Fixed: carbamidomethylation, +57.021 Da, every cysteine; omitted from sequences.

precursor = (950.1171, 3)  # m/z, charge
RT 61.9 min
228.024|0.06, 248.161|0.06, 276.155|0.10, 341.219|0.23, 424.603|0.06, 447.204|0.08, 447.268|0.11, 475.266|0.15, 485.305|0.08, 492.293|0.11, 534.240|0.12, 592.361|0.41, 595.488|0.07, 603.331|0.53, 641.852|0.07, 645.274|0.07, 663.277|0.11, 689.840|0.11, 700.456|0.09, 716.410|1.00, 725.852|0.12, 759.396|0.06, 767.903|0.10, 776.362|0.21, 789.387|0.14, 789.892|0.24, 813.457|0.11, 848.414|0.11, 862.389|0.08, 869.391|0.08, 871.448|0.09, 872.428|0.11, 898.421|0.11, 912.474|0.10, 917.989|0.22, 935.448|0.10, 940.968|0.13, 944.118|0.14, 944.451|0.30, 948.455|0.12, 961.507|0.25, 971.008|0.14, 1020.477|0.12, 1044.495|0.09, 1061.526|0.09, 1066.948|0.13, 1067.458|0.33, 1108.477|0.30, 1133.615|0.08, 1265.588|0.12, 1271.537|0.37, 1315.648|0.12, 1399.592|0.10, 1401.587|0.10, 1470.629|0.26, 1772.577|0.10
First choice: [-17.0265]-QLLHQLPPHDSEAQYCTALEEEEK
Conf.: high, 90%
PTMs: cyclisation to pyroglutamate on the N-terminus | Formula: C123H186N32O44S | Monoisotopic mass: 2847.3021 Da | Precursor error: +9.6 ppm | Bonds covered: 13 of 23 | Source protein: Prickle planar cell polarity protein 3 (PRICKLE3, O43900) | Protein positions: 131-154 | Neutral mass: 2847.329 Da | Residues the ladder does not order: Q1-H4, P8-E12, T17-A18, E23-K24
Peaks accounted for:
* 276.155 = y(2)
* 447.268 = a(4)
* 475.266 = b(4)
* 492.293 = int LLHQ
* 534.240 = y(4)
* 603.331 = b(5)
* 645.274 = y(5)-H2O
* 663.277 = y(5)
* 689.840 = b(12)++
* 716.410 = b(6)
* 776.362 = y(6)
* 789.387 = b(14)++
* 789.892 = b(14)++ M+1
* 813.457 = b(7)
* 944.118 = p-H2O+++
* 944.451 = p-H2O+++ M+1
* 948.455 = y(8)
* 1066.948 = y(18)++
* 1108.477 = y(9)
* 1271.537 = y(10)
* 1399.592 = y(11)
* 1470.629 = y(12)

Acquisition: Species: Homo sapiens. Experimental condition: strain: U2OS; treatment: untreated; time: 0 h; extract: His10-SUMO-2 conjugate purification (denaturing). The peptides result from digestion with trypsin. Fragmentation mode: HCD.